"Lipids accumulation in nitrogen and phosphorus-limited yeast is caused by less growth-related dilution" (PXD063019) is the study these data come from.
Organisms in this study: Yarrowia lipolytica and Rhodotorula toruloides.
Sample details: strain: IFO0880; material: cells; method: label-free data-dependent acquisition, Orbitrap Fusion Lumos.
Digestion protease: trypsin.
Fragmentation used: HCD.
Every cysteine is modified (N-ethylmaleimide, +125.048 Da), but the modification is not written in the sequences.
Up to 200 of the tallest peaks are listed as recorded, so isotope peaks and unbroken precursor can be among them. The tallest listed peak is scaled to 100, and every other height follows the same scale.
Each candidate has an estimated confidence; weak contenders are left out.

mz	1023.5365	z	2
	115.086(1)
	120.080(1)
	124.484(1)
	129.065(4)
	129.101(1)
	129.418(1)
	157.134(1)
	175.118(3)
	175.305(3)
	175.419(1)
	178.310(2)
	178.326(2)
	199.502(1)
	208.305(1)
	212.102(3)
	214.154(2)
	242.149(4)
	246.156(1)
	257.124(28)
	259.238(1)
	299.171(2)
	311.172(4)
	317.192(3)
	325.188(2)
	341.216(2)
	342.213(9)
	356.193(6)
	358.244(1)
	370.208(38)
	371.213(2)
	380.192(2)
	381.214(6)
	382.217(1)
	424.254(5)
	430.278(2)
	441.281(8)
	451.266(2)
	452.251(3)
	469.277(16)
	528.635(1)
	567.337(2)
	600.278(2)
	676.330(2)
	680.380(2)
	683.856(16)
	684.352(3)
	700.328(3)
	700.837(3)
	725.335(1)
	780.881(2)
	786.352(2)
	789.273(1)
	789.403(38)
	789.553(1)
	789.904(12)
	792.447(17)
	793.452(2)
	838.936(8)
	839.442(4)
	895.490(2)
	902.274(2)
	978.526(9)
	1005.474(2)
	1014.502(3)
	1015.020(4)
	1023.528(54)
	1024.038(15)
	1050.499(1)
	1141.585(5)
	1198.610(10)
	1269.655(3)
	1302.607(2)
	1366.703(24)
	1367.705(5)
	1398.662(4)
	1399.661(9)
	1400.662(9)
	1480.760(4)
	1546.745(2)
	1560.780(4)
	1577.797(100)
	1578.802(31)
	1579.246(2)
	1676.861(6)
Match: GAQIVPNPAGYWPQHLAAR
Confidence: very strong, 99%
Mods: none
Error: -0.5 ppm
Matched intensity: 74%
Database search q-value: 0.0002
Fragment matches: {"175.118": "y1+", "246.156": "y2+", "317.192": "y3+", "430.278": "y4+", "567.337": "y5+", "792.447": "y7+", "978.526": "y8+", "1141.585": "y9+", "1198.610": "y10+", "1269.655": "y11+", "1366.703": "y12+", "683.856": "y12++", "1480.760": "y13+", "1577.797": "y14+", "789.403": "y14++", "1676.861": "y15+", "838.936": "y15++", "129.065": "b2+", "257.124": "b3+", "370.208": "b4+", "469.277": "b5+", "680.380": "b7+", "1560.780": "y14-NH3+", "780.881": "y14-NH3++", "451.266": "b5-H2O+", "452.251": "b5-NH3+", "342.213": "a4+", "441.281": "a5+", "1015.020": "parent-NH3++", "212.102": "int PN", "214.154": "int QI-CO", "242.149": "int QI", "311.172": "int VPN", "341.216": "int QIV", "380.192": "int PNPA", "424.254": "int IVPN", "600.278": "int PNPAGY", "371.213": "b4+ 13C", "684.352": "y12++ 13C", "789.904": "y14++ 13C", "793.452": "y7+ 13C", "839.442": "y15++ 13C", "1367.705": "y12+ 13C", "1578.802": "y14+ 13C"}